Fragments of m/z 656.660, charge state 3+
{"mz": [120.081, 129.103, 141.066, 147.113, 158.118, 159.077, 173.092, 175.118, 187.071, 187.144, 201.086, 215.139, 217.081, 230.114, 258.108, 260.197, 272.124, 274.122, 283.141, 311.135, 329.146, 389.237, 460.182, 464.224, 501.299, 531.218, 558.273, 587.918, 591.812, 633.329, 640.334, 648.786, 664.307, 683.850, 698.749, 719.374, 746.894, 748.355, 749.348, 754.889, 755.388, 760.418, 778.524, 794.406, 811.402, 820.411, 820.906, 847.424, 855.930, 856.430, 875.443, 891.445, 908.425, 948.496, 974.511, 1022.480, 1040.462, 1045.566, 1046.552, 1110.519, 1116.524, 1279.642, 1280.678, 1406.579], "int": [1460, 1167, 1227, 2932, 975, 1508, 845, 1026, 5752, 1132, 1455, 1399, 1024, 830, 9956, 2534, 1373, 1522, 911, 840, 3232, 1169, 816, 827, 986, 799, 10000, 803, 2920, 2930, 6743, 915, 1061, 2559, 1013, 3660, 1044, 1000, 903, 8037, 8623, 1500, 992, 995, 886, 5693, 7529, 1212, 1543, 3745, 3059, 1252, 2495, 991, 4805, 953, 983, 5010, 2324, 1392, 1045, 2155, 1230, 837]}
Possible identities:
* ADAAMAASPHAVDGNTVELK - 90%
Modified residues: none; Chemical formula: C82H134N24O30S; Bonds covered: 15 of 19; Protein: Heterogeneous nuclear ribonucleoprotein A0 (HNRNPA0, Q13151); Species: Homo sapiens; Stretches of unproven order: A1-D2, G14-V17
Marked peaks:
m/z 258.108: b3
m/z 755.388: y15 2+ isotope
m/z 754.889: y15 2+
m/z 820.906: y16 2+ isotope
m/z 640.334: y12 2+
m/z 187.071: b2
m/z 820.411: y16 2+
m/z 1045.566: y10
m/z 974.511: y9
m/z 719.374: y14 2+
m/z 329.146: b4
m/z 875.443: y8
m/z 147.113: y1
m/z 591.812: y11 2+
m/z 683.850: y13 2+
m/z 260.197: y2
m/z 1279.642: y12
m/z 855.930: y17 2+
m/z 274.122: internal AAM
m/z 159.077: a2
m/z 760.418: y7
m/z 272.124: internal VDG
m/z 891.445: y18 2+
m/z 847.424: y17-NH3 2+
m/z 389.237: y3
m/z 129.103: y1-H2O
m/z 811.402: y16-H2O 2+
m/z 311.135: b4-H2O
m/z 230.114: a3
m/z 460.182: b5
m/z 531.218: b6

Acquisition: The biological source of the sample is Homo sapiens. Conditions of this sample: run type: fraction series; strain: HEK293; material: cells; fraction: 08. Fragmentation technique: HCD.